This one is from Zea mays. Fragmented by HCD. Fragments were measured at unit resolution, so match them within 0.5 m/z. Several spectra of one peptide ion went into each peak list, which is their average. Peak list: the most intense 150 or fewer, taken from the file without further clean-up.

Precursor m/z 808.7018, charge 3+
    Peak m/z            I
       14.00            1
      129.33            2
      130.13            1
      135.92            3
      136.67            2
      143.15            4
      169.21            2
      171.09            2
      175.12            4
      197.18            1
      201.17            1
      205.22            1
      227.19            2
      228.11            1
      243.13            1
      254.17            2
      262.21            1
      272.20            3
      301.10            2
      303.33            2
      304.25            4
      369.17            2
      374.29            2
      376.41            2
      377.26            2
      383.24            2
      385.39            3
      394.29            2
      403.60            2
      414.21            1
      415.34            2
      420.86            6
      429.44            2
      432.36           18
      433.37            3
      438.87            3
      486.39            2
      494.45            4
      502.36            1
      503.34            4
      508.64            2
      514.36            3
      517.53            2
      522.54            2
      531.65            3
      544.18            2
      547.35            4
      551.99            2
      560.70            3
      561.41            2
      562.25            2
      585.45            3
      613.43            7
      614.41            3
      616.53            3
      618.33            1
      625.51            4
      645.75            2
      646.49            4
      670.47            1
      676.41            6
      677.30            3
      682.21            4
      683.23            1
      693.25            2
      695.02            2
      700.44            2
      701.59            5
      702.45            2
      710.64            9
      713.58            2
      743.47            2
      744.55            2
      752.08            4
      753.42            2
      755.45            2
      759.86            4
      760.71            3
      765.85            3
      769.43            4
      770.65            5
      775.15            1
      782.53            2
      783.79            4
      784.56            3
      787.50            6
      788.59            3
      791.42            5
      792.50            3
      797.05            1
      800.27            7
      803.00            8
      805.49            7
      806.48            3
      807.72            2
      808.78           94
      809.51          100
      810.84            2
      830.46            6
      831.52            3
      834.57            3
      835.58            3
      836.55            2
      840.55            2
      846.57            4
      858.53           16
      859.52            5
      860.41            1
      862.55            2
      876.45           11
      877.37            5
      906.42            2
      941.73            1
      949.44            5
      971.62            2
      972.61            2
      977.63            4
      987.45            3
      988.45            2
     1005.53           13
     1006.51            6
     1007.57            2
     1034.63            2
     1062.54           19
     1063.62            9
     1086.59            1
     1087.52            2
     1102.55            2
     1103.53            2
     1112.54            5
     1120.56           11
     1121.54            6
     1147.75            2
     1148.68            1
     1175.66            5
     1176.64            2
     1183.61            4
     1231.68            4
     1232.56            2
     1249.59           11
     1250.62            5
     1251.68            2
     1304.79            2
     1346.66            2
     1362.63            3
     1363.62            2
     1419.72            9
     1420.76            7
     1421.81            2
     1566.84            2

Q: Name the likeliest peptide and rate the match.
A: DRNAGVSSAFGLEDEAEEDKRE
Reliability: 99%

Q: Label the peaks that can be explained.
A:
* 254.17 = b2-18
* 272.20 = b2
* 304.25 = y2
* 414.21 = y3-18
* 415.34 = y3-17
* 432.36 = y3
* 433.37 = y3 isotope
* 514.36 = b5
* 547.35 = y4
* 613.43 = b6
* 614.41 = b6 isotope
* 625.51 = y10^2+
* 676.41 = y5
* 677.30 = y5 isotope
* 700.44 = b7
* 710.64 = y12^2+ or b14^2+
* 769.43 = b8-18
* 787.50 = b8
* 788.59 = b8 isotope
* 803.00 = p-18^3+
* 805.49 = y6
* 806.48 = y6 isotope
* 830.46 = a9
* 858.53 = b9
* 876.45 = y7
* 877.37 = y7 isotope
* 906.42 = y16^2+
* 1005.53 = y8 or b10
* 1062.54 = b11
* 1063.62 = b11 isotope
* 1102.55 = y9-18
* 1103.53 = y9-18 isotope
* 1120.56 = y9
* 1121.54 = y9 isotope
* 1175.66 = b12
* 1176.64 = b12 isotope
* 1249.59 = y10
* 1250.62 = y10 isotope
* 1304.79 = b13
* 1362.63 = y11
* 1363.62 = y11 isotope
* 1419.72 = y12 or b14
* 1566.84 = y13

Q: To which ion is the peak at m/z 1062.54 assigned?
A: Ion: b11. m/z: 1062.54. Corresponds to the first 11 residues (DRNAGVSSAFG), charge 1+.

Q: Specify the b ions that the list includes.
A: b2, b5, b6, b7, b8, b9, b11, b12 and b13.